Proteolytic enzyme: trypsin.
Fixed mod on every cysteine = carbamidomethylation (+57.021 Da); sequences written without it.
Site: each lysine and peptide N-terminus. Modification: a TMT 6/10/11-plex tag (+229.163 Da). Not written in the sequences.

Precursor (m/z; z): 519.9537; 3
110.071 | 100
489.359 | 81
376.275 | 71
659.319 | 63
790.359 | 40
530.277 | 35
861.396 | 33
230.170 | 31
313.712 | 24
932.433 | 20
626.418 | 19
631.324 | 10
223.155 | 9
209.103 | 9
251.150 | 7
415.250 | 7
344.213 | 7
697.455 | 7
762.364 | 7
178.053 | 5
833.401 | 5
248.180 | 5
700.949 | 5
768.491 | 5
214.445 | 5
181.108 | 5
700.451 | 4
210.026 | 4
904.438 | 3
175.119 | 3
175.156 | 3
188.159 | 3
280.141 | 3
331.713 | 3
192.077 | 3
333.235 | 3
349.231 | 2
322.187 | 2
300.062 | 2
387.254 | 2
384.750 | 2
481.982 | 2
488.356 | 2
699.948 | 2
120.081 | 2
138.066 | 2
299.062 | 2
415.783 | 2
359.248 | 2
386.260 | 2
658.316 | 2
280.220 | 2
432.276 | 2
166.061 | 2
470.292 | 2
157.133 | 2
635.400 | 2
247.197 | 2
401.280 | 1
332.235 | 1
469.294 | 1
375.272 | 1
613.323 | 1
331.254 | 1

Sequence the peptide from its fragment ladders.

With m/z 519.9537 and charge 3+, the precursor has a neutral mass of 1556.839 Da.

The y series is read from the C-terminus and starts from water plus a proton (19.018):
y1 376.275: +357.257 = K(+229.16)
y2 489.359: +113.084 = L/I
y3 626.418: +137.059 = H
y4 697.455: +71.037 = A
y5 768.491: +71.036 = A
Step from the final y ion to the whole peptide (MH+): 789.36 = a gap (residues unknown)

The b series is read from the N-terminus and starts from a proton (1.007):
b1 344.213: +343.206 = N with the terminal +229.16
b2 415.250: +71.037 = A
b3 530.277: +115.027 = D
b4 659.319: +129.042 = E
b5 790.359: +131.040 = M
b6 861.396: +71.037 = A
b7 932.433: +71.037 = A
Delta (MH+ - H2O - last b): 607.40 = a gap (residues unknown)

Sequence matched: NADEMAAHLK (theoretical mass 1556.839 Da). Telling L from I takes more than these masses.

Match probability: 0.99
Peak assignments: 110.071 is immonium H, 489.359 is y2, 376.275 is y1, 659.319 is b4, 790.359 is b5, 530.277 is b3, 861.396 is b6, 230.170 is cleaved tag, 313.712 is y3^2+, 932.433 is b7, 626.418 is y3, 631.324 is a4, 223.155 is internal-HL-CO, 209.103 is internal-AH, 251.150 is internal-HL, 415.250 is b2, 344.213 is b1, 697.455 is y4, 762.364 is a5, 833.401 is a6, 768.491 is y5, 181.108 is internal-AH-CO, 904.438 is a7, 280.141 is internal-AAH, 349.231 is y4^2+, 322.187 is internal-AHL, 387.254 is a2, 384.750 is y5^2+, 359.248 is y1-NH3